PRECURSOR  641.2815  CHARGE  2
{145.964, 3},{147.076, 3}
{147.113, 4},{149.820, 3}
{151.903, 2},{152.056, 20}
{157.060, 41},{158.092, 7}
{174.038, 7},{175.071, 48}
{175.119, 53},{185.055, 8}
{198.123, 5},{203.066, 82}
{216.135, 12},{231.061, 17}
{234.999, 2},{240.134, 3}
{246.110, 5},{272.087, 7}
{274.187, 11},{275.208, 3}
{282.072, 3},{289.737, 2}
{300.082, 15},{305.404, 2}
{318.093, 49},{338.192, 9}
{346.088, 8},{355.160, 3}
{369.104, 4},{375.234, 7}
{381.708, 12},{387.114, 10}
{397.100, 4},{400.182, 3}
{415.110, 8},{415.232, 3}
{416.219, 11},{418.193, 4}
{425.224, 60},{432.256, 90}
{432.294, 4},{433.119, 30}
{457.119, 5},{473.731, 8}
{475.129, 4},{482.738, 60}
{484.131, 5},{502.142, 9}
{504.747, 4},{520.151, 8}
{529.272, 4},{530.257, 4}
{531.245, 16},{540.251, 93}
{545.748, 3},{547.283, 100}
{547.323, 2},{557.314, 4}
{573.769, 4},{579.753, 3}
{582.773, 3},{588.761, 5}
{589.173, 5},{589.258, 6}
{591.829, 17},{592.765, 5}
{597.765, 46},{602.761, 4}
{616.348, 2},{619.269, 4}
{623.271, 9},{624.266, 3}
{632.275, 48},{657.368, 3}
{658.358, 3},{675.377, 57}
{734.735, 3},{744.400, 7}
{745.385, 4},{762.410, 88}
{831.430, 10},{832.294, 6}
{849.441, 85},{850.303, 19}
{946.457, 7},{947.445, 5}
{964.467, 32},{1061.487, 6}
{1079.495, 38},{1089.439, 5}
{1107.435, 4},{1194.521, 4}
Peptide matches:
1) SDDDSSKDGTVR | very high
Formula: C48H80N16O25
Monoisotopic mass: 1280.5481 Da
Precursor mass error: +0.3 ppm
Explained intensity: 85%
Bonds covered: 11 of 11
Protein match: Neurofilament protein (NF220, Q25388)
Protein positions: 477-488
Neutral mass: 1280.548 Da
Ions assigned:
* 158.09 = y1-NH3
* 175.07 = a2
* 175.12 = y1
* 185.06 = b2-H2O
* 198.12 = int SK-H2O
* 203.07 = b2
* 216.14 = int SK
* 231.06 = int DD
* 274.19 = y2
* 300.08 = b3-H2O
* 318.09 = b3
* 338.19 = y6^2+
* 346.09 = int DDD
* 375.23 = y3
* 381.71 = y7^2+
* 415.11 = b4-H2O
* 415.23 = y4-NH3
* 416.22 = y8-H2O^2+
* 418.19 = int DSSK
* 425.22 = y8^2+
* 432.26 = y4
* 433.12 = b4
* 473.73 = y9-H2O^2+
* 482.74 = y9^2+
* 502.14 = b5-H2O
* 520.15 = b5
* 529.27 = y5-H2O
* 530.26 = y5-NH3
* 531.25 = y10-H2O^2+
* 540.25 = y10^2+
* 547.28 = y5
* 588.76 = y11-H2O^2+
* 589.17 = b6-H2O
* 589.26 = y11-H2O^2+ isotope
* 597.77 = y11^2+
* 632.28 = precursor-H2O^2+
* 657.37 = y6-H2O
* 675.38 = y6
* 744.40 = y7-H2O
* 745.39 = y7-NH3
* 762.41 = y7
* 831.43 = y8-H2O
* 832.29 = b8-H2O
* 849.44 = y8
* 850.30 = b8
* 946.46 = y9-H2O
* 947.45 = y9-NH3
* 964.47 = y9
* 1061.49 = y10-H2O
* 1079.50 = y10
* 1089.44 = b11-H2O
* 1107.44 = b11
* 1194.52 = y11

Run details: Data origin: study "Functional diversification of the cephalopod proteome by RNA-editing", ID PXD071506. Species listed for the study: Homo sapiens and Doryteuthis pealeii. The proteins underwent trypsin digestion. The fragmentation method was HCD, and the measurements were made on Orbitrap Exploris 480.